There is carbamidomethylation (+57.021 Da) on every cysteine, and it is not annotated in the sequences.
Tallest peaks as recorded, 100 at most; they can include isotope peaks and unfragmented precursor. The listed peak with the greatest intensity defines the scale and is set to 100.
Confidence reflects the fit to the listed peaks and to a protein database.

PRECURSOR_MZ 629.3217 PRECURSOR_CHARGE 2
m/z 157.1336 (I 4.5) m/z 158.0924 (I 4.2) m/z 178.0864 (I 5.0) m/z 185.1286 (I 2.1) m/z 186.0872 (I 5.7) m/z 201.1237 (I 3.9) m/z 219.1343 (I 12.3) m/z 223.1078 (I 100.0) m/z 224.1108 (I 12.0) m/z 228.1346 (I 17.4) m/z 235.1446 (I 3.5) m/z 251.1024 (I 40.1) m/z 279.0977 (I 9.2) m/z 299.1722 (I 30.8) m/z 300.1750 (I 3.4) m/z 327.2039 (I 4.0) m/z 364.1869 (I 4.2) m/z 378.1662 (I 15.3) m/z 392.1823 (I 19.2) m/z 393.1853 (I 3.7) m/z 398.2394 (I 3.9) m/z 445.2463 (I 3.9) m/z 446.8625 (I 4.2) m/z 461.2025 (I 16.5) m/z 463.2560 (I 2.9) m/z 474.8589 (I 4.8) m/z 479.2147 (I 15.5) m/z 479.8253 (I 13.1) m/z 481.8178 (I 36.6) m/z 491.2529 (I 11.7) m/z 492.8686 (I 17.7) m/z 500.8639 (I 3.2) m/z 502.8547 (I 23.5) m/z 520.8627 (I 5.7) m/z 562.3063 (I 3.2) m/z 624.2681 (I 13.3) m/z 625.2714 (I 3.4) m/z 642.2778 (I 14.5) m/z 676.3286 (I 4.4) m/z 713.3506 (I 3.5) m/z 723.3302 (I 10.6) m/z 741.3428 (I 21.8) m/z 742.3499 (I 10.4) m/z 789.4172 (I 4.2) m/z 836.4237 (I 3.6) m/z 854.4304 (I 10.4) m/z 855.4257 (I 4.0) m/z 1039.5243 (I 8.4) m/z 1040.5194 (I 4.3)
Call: SYLDYVINALS
Estimated confidence: very high
Runners-up: none found
Formula: C58H88N12O19; Precursor error: -0.0 ppm; Intensity explained: 74%; Bonds covered: 7 of 10; Residues whose order the peaks leave open: S1-Y2, N8-A9, L10-S11
Ions assigned: y2 +LS 219.1343, b2 +SY 251.1024, b3 +L 364.1869, b4 +D 479.2147, b5 +Y 642.2778, b6 +V 741.3428, b7 +I 854.4304, y2-H2O 201.1237, b4-H2O 461.2025, b5-H2O 624.2681, b6-H2O 723.3302, b7-H2O 836.4237, a2 223.1078, a6 713.3506, int(AL-CO) 157.1336, int(NA-CO) 158.0924, int(AL) 185.1286, int(NA) 186.0872, int(IN) 228.1346, int(DY) 279.0977, int(INA) 299.1722, int(VIN) 327.2039, int(DYV) 378.1662, int(YLD) 392.1823, int(VINA) 398.2394, int(LDYV) 491.2529, a2+i 224.1108, int(INA)+i 300.1750, int(YLD)+i 393.1853, b5-H2O+i 625.2714, b6+i 742.3499

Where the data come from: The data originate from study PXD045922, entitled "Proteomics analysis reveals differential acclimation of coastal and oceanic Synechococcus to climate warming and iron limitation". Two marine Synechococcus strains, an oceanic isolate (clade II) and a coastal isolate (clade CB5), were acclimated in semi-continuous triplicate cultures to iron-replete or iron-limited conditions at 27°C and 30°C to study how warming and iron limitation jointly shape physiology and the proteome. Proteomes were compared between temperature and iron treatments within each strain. Sample conditions: organism: Synechococcus sp; material: cells; medium: Aquil synthetic seawater. The protein sample was treated with trypsin for digestion. Mass spectrometer used: Q Exactive.